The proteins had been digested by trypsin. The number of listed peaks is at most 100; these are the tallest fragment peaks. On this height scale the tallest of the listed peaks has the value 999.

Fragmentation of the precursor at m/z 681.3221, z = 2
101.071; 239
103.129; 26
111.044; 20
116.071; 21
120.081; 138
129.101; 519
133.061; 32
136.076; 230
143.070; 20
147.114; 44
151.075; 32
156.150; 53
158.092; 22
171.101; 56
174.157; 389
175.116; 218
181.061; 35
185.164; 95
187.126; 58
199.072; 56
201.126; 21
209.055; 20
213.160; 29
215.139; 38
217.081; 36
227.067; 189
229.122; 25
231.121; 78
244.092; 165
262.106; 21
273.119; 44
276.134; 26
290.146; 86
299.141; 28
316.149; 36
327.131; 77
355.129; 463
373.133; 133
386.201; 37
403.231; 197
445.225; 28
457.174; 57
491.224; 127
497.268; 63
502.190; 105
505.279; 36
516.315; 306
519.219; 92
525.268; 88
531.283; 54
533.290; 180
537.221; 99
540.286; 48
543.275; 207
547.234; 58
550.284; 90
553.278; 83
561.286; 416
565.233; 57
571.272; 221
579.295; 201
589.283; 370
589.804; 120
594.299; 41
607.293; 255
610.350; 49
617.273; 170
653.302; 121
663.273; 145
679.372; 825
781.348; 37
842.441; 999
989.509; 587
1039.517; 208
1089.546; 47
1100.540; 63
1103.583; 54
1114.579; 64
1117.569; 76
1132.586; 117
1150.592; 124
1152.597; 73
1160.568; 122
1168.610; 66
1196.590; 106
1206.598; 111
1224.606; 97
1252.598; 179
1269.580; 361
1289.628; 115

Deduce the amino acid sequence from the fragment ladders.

The precursor appears at m/z 681.3221 with charge 2+; its neutral mass is 1360.630 Da.

From a start of water plus a proton (19.018), the y ions read from the C-terminal end:
y1 175.116: +156.098 = R
y2 290.146: +115.030 = D
y3 403.231: +113.085 = L/I
y4 516.315: +113.084 = L/I
y5 679.372: +163.057 = Y
y6 842.441: +163.069 = Y
y7 989.509: +147.068 = F
y8 1117.569: +128.060 = Q
Subtracting the last y ion from MH+: 244.07 = possibly D + E (order not shown)

Result: {244.07}QFYYLLDR, incomplete where a mass is shown. L = Leu or Ile.

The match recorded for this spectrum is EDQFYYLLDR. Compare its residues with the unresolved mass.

ED accounts for the 244.07 gap (calc. 244.070).
Whole peptide: calculated 1360.630 Da, measured 1360.630.

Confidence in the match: very strong
Assignments: 842.441 y6+, 679.372 y5+, 989.509 y7+, 355.129 b3-H2O+, 516.315 y4+, 101.071 imm. Q, 136.076 imm. Y, 175.116 y1+, 403.231 y3+, 227.067 b2-H2O+, 120.081 imm. F, 373.133 b3+, 502.190 b4-H2O+, 550.284 y8-H2O++, 290.146 y2+, 1117.569 y8+, 1100.540 y8-NH3+, 273.119 y2-NH3+, 386.201 y3-NH3+, 217.081 a2+, 158.092 y1-NH3+